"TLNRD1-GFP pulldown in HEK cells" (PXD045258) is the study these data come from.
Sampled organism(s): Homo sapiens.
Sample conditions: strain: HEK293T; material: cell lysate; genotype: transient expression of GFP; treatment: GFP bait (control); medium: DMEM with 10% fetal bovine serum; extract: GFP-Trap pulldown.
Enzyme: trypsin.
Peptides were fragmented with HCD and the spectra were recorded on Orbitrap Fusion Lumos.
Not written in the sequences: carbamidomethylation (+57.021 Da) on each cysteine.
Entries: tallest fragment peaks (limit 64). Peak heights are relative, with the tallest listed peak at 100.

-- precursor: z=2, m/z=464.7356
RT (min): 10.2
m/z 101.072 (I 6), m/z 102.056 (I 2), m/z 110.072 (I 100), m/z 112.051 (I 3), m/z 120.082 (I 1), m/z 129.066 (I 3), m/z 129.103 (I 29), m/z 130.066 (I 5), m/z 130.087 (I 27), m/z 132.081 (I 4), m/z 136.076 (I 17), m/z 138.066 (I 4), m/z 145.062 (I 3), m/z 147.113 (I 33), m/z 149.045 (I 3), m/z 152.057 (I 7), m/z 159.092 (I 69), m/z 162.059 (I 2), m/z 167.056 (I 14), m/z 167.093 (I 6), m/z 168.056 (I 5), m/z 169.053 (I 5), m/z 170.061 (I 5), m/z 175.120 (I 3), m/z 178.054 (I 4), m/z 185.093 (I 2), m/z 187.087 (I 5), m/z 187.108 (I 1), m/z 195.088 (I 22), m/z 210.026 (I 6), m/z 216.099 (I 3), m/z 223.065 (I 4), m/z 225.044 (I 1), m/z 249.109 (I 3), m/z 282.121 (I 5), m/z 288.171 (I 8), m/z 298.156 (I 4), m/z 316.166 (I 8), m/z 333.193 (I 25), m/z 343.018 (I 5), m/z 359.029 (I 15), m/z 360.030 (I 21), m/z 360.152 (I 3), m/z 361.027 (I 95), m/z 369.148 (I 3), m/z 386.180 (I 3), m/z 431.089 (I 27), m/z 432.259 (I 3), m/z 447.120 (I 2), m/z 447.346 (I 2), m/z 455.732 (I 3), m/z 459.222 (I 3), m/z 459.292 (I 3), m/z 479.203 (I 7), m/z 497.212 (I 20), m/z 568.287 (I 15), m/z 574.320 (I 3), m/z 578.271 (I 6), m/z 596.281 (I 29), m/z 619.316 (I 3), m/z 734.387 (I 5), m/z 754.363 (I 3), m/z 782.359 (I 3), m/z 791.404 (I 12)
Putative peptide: HGSSQVWK
Match confidence: 0.99
PTMs: none
Molecular formula: C41H61N13O12
Theoretical neutral mass: 927.4563 Da
Share of listed intensity explained: 60%
Cleavages seen: 6 of 7
Protein's organism: Homo sapiens
Precursor neutral mass: 927.457 Da
Assignments: 110.072 -> imm H, 159.092 -> imm W, 147.113 -> y1+, 596.281 -> b6+, 129.103 -> y1-H2O+, 130.087 -> y1-NH3+, 333.193 -> y2+, 195.088 -> b2+, 497.212 -> b5+, 568.287 -> a6+, 791.404 -> y7+, 316.166 -> y2-NH3+, 479.203 -> b5-H2O+, 578.271 -> b6-H2O+, 167.093 -> a2+, 101.072 -> imm Q, 734.387 -> y6+, 282.121 -> b3+, 360.152 -> internal GSSQ, 216.099 -> internal SQ, 782.359 -> b7+, 432.259 -> y3+, 455.732 -> precursor-H2O++, 754.363 -> a7+, 145.062 -> internal GS, 249.109 -> b5++